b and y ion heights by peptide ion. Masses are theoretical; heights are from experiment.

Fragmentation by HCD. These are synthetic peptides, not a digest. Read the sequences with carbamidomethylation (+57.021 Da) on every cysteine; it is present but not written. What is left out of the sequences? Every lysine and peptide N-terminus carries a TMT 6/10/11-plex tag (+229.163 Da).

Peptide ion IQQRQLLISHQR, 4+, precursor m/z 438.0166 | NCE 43
175.1190|35 [y1]
220.6219|16 [y3++]
264.1379|5 [y4++]
303.1775|34 [y2]
343.2543|21 [b1]
378.2399|100 [b4++]
440.2365|23 [y3]
442.2692|90 [b5++]
471.3128|14 [b2]
498.8112|47 [b6++]
527.2685|47 [y4]
555.3533|16 [b7++]
599.3714|6 [b3]
611.8953|1 [b8++]
640.3525|12 [y5]
753.4366|2 [y6]
755.4725|3 [b4]
883.5311|1 [b5]
996.6152|2 [b6]

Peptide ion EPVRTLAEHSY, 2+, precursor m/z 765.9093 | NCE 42
182.0812|18 [y1]
269.1132|13 [y2]
359.2128|100 [b1]
406.1721|31 [y3]
456.2656|13 [b2]
463.2870|9 [b6++]
498.8056|14 [b7++]
535.2147|7 [y4]
555.3340|26 [b3]
563.3269|56 [b8++]
631.8564|27 [b9++]
675.3724|10 [b10++]
711.4351|12 [b4]
925.5668|10 [b6]
996.6039|18 [b7]
1125.6465|47 [b8]
1172.6058|73 [y10]

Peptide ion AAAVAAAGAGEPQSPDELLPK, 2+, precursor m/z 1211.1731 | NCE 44
301.2073|36 [b1]
372.2444|63 [b2]
376.2757|24 [y1]
443.2816|100 [b3]
473.3285|87 [y2]
542.3500|66 [b4]
586.4125|8 [y3]
613.3871|64 [b5]
684.4242|39 [b6]
699.4966|1 [y4]
755.4613|17 [b7]
812.4828|15 [b8]
828.5392|2 [y5]
883.5199|7 [b9]
940.5413|6 [b10]
1040.6189|2 [y7]
1069.5840|9 [b11]

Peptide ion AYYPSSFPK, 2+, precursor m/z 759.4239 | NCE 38
301.2073|53 [b1]
376.2757|18 [y1]
446.2605|2 [y6++]
464.2707|74 [b2]
473.3285|100 [y2]
620.3969|12 [y3]
627.3340|52 [b3]
707.4290|11 [y4]
724.3867|2 [b4]
794.4610|9 [y5]
811.4188|5 [b5]
891.5137|49 [y6]
898.4508|14 [b6]
1045.5192|9 [b7]
1054.5770|9 [y7]
1217.6404|5 [y8]

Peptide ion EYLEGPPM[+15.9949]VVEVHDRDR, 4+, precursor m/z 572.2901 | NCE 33
175.1190|20 [y1]
223.6271|3 [y3++]
290.1459|1 [y2]
359.2128|14 [b1]
399.2043|8 [y6++]
446.2470|7 [y3]
456.8945|23 [y11+++]
463.7256|3 [y7++]
489.2454|64 [y12+++]
508.2525|7 [y13+++]
513.2598|13 [y8++]
522.2761|55 [b2]
562.7940|17 [y9++]
635.3602|49 [b3]
684.8381|100 [y11++]
733.3644|11 [y12++]
761.8752|16 [y13++]
764.4028|30 [b4]
797.4012|1 [y6]
821.4243|67 [b5]
826.3965|4 [y14++]

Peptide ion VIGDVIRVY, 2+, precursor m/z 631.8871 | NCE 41
182.0812|4 [y1]
281.1496|4 [y2]
329.2386|30 [b1]
437.2507|7 [y3]
442.3227|11 [b2]
491.8160|22 [b7++]
499.3441|5 [b3]
614.3711|100 [b4]
649.4032|54 [y5]
713.4395|57 [b5]
764.4301|4 [y6]
821.4516|15 [y7]
826.5236|18 [b6]
934.5356|33 [y8]

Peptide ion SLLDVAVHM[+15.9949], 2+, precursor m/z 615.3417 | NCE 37
166.0532|6 [y1]
303.1122|33 [y2]
317.2022|6 [b1]
402.1806|3 [y3]
430.2863|11 [b2]
473.2177|1 [y4]
532.8187|4 [b8++]
543.3704|10 [b3]
572.2861|2 [y5]
658.3973|81 [b4]
757.4657|49 [b5]
828.5028|100 [b6]
927.5712|37 [b7]

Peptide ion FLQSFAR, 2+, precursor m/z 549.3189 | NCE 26
175.1190|100 [y1]
246.1561|5 [y2]
377.2386|38 [b1]
480.2565|12 [y4]
490.3227|25 [b2]
608.3151|18 [y5]
618.3813|33 [b3]
705.4133|54 [b4]
721.3992|51 [y6]
852.4817|66 [b5]
923.5188|85 [b6]

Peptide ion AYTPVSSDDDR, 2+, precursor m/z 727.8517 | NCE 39
175.1190|66 [y1]
290.1459|100 [y2]
301.2073|43 [b1]
405.1729|31 [y3]
464.2707|38 [b2]
520.1998|1 [y4]
565.3184|46 [b3]
607.2318|3 [y5]
694.2639|5 [y6]
761.4395|11 [b5]
793.3323|2 [y7]
848.4716|4 [b6]
890.3850|21 [y8]
991.4327|6 [y9]
1050.5305|6 [b8]
1154.4960|9 [y10]
1165.5575|9 [b9]
1280.5844|7 [b10]